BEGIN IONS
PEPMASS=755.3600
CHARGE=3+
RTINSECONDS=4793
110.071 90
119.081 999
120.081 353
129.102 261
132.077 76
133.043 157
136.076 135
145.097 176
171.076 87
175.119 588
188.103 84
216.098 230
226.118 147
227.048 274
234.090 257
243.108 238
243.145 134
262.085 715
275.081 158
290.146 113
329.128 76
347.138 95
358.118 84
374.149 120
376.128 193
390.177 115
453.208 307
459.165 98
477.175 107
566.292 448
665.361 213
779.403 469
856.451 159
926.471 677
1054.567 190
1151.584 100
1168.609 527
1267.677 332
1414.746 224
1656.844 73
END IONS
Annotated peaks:
175.119 → y1 +R
290.146 → y2 +D
453.208 → y3 +Y
566.292 → y4 +L
665.361 → y5 +V
779.403 → y6 +N
926.471 → y7 +F
1054.567 → y8 +K
1168.609 → y9 +N
1267.677 → y10 +V
1414.746 → y11 +F
1656.844 → y13 +NQ
262.085 → b2 +TC[Carbamidomethyl]
376.128 → b3 +N
477.175 → b4 +T
1151.584 → y9-NH3
358.118 → b3-H2O
459.165 → b4-H2O
234.090 → a2
188.103 → internal NT-CO
216.098 → internal NT
243.108 → internal NQ
243.145 → internal NK
275.081 → internal C[Carbamidomethyl]N
329.128 → internal NTM-H2O
347.138 → internal NTM
374.149 → internal MNQ
390.177 → internal NQF
120.081 → Imm-F
133.043 → Imm-C(cam)
136.076 → Imm-Y
Top candidate: TC[Carbamidomethyl]NTMNQFVNKFNVLYDR [very strong, 99%]
Calculated mass: 2263.0514 Da
Precursor mass error: +3.0 ppm
Cleavages seen: 15 of 17
Measured neutral mass: 2263.058 Da

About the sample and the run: Sampled organism(s): Homo sapiens. Sample details: clinical group: histologically normal; time: adult; material: rectum; extract: basic reversed-phase peptide fractionation; method: basic reversed-phase fractionation, LTQ Orbitrap Elite; fraction: 03. Digestion protease: trypsin. Ions fragmented via HCD.